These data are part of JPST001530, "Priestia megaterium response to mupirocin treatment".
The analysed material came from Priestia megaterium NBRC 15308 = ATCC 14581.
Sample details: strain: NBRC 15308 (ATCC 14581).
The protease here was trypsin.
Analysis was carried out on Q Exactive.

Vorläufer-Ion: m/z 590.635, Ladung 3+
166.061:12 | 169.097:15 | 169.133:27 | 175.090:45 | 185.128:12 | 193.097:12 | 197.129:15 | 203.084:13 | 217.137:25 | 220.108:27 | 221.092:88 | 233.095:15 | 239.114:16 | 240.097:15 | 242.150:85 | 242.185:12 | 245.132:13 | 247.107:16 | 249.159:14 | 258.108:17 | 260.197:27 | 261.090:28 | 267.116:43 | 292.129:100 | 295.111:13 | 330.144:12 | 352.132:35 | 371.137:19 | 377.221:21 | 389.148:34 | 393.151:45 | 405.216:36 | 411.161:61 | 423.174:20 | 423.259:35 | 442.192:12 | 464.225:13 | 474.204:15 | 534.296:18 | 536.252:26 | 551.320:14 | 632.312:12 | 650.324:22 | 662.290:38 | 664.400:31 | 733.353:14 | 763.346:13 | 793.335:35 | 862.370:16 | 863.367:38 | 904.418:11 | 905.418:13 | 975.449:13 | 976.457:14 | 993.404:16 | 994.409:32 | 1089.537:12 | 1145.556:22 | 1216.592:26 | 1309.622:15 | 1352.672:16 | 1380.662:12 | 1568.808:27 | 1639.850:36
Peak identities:
ion	m/z
y2 +IK	260.197
y3 +Y	423.259
y4 +Q	551.320
y5 +L	664.400
b2 +MA	203.084
b7	793.335
b9 +AE	993.404
y2-H2O	242.185
y4-NH3	534.296
a2	175.090
Possible sequences:
* MAGDRFDAEILQYIK | 90%
Mods: none
Chemical formula: C79H124N20O24S
Monoisotopic mass: 1768.8818 Da
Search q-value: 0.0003
Order taken from the database: M1-A2, G3-D7, A8-E9, I14-K15